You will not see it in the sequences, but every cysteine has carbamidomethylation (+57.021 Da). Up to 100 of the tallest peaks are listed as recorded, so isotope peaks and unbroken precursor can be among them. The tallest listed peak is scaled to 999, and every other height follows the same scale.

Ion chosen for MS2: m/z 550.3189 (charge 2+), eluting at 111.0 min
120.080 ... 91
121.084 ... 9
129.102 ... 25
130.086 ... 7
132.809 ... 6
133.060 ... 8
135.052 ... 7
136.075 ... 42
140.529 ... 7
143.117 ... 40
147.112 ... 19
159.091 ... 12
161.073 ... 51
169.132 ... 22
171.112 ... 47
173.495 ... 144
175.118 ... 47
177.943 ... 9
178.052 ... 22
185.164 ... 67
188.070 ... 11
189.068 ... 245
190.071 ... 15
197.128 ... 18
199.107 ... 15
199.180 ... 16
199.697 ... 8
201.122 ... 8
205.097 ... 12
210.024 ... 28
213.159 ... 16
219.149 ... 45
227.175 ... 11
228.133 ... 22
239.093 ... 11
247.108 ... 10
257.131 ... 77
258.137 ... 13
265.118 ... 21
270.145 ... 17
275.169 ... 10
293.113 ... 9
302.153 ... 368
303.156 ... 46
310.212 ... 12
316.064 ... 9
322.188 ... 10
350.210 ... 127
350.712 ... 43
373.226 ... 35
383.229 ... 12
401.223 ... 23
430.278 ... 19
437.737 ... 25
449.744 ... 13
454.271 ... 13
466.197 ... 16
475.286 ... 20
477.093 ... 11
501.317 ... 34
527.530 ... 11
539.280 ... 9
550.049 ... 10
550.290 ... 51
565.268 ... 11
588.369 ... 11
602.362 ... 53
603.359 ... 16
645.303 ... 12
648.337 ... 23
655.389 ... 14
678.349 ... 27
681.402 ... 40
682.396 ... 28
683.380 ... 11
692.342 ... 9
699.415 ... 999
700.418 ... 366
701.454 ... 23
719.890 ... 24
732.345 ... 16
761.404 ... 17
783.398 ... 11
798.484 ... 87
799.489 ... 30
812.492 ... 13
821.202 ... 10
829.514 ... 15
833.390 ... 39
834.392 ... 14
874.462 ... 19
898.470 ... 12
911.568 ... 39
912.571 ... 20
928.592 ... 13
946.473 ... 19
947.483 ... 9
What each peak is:
175.12,y(1)+
430.28,y(4)+
501.32,y(5)+
602.36,y(6)+
699.42,y(7)+
350.21,y(7)++
798.48,y(8)+
911.57,y(9)+
189.07,b(2)+
302.15,b(3)+
401.22,b(4)+
681.40,y(7)-H2O+
682.40,y(7)-NH3+
161.07,a(2)+
373.23,a(4)+
169.13,int. VP-CO
171.11,int. PT-CO
185.16,int. LV-CO
197.13,int. VP
199.11,int. PT
213.16,int. LV
270.15,int. PTA
310.21,int. LVP
383.23,int. PTAL
190.07,b(2)+ M+1
303.16,b(3)+ M+1
350.71,y(7)++ M+1
700.42,y(7)+ M+1
799.49,y(8)+ M+1
912.57,y(9)+ M+1
Suggested sequence: GMLVPTALAAR
Certainty: secure
Chemical formula: C48H86N14O13S
Theoretical neutral mass: 1098.6219 Da
Matched intensity: 69%
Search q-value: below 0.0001
Source protein: S-adenosylmethionine-dependent nucleotide dehydratase RSAD2 (Rsad2, Q8CBB9)
Protein positions: 2-12
Taxon: Mus musculus
Precursor neutral mass: 1098.623 Da
Residues whose order the peaks leave open: G1-M2, L8-A10

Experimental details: Sample origin: Mus musculus. The protease used was trypsin. Fragmentation by HCD; spectra measured on Orbitrap Fusion Lumos.